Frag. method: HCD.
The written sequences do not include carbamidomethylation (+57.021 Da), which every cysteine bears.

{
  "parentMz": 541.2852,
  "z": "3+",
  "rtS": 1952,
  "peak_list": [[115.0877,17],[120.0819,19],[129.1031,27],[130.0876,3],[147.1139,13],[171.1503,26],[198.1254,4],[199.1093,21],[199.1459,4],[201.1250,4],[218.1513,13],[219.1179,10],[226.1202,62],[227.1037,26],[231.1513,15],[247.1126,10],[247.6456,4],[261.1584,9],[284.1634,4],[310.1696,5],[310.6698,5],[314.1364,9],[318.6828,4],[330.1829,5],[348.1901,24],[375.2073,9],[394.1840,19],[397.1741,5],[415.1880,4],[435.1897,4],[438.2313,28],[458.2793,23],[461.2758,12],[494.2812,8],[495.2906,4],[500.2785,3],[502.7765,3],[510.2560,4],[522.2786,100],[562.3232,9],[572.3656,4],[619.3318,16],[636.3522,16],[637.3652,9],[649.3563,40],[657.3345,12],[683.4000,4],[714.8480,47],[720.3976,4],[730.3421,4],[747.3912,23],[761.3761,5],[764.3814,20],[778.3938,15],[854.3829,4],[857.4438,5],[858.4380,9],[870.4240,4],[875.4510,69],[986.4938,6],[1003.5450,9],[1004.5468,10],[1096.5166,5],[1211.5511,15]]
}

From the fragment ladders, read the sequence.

The neutral mass calculated from the precursor m/z 541.2852 and charge 3+ is 1620.834 Da.

Reading the y ions from the C-terminus, with water plus a proton (19.018) as the start:
y1 147.1139: +128.0961 = K
y2 261.1584: +114.0445 = N
y3 348.1901: +87.0317 = S
y4 461.2758: +113.0857 = L/I
y5 562.3232: +101.0474 = T
y6 649.3563: +87.0331 = S
y7 778.3938: +129.0375 = E
y8 875.4510: +97.0572 = P
Remaining mass between the last y ion and MH+: 746.39 = an unassigned stretch

b-ion ladder, read starting at the N-terminus, from a single proton (1.007):
b(n) 375.2073: +374.2000 = an unassigned stretch
b(n) 522.2786: +147.0713 = F
b(n) 619.3318: +97.0532 = P
b(n) 747.3912: +128.0594 = Q

Combined: [gap 374.2000]FPQPESTLSNK. These steps give only the mass of each gap. Each L may be isoleucine.

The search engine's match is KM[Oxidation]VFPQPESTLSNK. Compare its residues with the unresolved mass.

374.2000 = KM[Oxidation]V (calculated 374.199)
Calculated mass 1620.818 Da; observed 1620.834 Da.

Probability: 99%
Ion assignments: 120.0819 is imm(F); 129.1031 is y1-H2O; 130.0876 is y1-NH3; 147.1139 is y1; 198.1254 is int(PQ-CO); 199.1093 is int(PE-CO); 201.1250 is int(LS); 219.1179 is int(M[Oxidation]V-CO); 226.1202 is int(PQ); 227.1037 is int(PE); 247.1126 is int(M[Oxidation]V); 261.1584 is y2; 310.1696 is b5^2+; 314.1364 is int(PES); 330.1829 is y3-H2O; 348.1901 is y3; 375.2073 is b3; 394.1840 is int(M[Oxidation]VF); 415.1880 is int(PEST); 438.2313 is y8^2+; 458.2793 is b4-CH4SO; 461.2758 is y4; 494.2812 is a4; 522.2786 is b4; 562.3232 is y5; 619.3318 is b5; 649.3563 is y6; 747.3912 is b6; 761.3761 is y7-NH3; 778.3938 is y7; 857.4438 is y8-H2O; 875.4510 is y8; 986.4938 is y9-NH3